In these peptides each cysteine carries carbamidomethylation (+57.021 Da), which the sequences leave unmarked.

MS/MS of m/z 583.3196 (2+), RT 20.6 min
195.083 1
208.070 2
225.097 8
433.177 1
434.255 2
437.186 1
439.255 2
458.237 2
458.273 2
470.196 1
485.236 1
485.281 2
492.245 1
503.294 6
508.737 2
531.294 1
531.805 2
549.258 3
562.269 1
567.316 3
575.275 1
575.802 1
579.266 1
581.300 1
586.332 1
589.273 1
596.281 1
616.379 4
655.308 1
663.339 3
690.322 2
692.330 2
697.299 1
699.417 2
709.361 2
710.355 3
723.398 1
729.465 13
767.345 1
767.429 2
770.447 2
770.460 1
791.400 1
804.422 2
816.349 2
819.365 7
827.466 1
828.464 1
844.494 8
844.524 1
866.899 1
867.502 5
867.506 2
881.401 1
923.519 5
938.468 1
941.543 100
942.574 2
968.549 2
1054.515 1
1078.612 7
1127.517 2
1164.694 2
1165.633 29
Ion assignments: {"y4": 503.294, "y5 +L": 616.379, "y6 +L": 729.465, "y7 +D": 844.494, "y8 +P": 941.543, "y9 +H": 1078.612, "b2 +SH": 225.097, "b4 +PD": 437.186, "b6 +LL": 663.339, "b7 +Q": 791.400, "y4-H2O": 485.281, "y7-NH3": 827.466, "y8-H2O": 923.519, "y9-NH3^2": 531.294, "precursor": 1165.633, "internal-PDLL": 439.255, "internal-PDLLQ": 567.316}
Match: SHPDLLQLSR [confident, 99%]
PTMs: none
Backbone bonds with an ion: 7 of 9
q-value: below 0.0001
Taxon: Mus musculus
Precursor neutral mass: 1164.625 Da

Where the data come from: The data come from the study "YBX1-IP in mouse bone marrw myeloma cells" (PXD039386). Species: Mus musculus. Recorded for this sample: material: bone marrow myeloma cells; treatment: immunoprecipitation with anti-YBX1 antibody; extract: YBX1 immunoprecipitate, in-gel trypsin digest. Digestion enzyme: trypsin. Instrument: Q Exactive HF; fragmentation: CID.